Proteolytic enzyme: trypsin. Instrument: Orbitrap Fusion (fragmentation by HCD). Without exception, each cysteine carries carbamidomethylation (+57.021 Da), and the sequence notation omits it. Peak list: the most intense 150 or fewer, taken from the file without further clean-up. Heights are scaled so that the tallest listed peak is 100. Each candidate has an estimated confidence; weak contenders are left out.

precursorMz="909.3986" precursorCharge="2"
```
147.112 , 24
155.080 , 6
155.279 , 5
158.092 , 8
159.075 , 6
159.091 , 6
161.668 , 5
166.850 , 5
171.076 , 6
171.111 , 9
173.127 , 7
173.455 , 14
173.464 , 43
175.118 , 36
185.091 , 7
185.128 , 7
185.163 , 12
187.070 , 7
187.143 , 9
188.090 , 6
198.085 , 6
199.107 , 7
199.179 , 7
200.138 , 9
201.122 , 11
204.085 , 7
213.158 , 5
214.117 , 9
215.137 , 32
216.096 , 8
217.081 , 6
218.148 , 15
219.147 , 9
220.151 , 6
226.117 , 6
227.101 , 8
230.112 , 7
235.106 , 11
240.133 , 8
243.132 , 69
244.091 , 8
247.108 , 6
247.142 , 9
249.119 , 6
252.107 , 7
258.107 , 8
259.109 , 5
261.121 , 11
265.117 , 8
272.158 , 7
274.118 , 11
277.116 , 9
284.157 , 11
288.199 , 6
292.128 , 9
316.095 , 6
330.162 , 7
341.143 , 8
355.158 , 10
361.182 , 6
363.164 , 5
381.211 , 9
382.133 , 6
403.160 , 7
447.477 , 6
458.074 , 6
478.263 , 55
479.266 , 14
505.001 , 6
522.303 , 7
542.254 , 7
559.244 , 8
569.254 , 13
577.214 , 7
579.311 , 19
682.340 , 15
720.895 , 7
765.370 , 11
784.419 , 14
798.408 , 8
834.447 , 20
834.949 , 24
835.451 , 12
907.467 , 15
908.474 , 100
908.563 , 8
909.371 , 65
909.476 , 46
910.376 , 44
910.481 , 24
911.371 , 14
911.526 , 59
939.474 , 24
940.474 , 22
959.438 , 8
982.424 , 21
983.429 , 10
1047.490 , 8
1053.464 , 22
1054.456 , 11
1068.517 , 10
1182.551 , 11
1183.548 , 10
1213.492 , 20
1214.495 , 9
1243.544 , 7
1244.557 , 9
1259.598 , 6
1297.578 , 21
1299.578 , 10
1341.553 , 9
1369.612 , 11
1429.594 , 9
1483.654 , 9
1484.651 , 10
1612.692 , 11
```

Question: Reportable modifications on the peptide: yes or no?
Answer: No, none.

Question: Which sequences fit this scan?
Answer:
1) LEFSGACAGCGETPYAK [99%]

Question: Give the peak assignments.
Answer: 243.13 b(2), 478.26 y(4), 215.14 a(2), 147.11 y(1), 1053.46 y(10), 982.42 y(9), 1213.49 y(11), 579.31 y(5), 218.15 y(2), 479.27 y(4) isotope, 201.12 y(2)-NH3, 274.12 FSG-H2O internal, 765.37 y(7), 983.43 y(9) isotope, 381.21 y(3), 1341.55 y(13), 292.13 FSG internal, 1214.50 y(11) isotope, 200.14 y(2)-H2O, 216.10 SGA internal, 198.09 SGA-H2O internal, 363.16 FSGA internal

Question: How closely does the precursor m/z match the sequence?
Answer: We calculate m/z 909.3953, so the error is +3.6 ppm.

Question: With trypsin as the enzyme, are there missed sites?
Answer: No missed cleavages.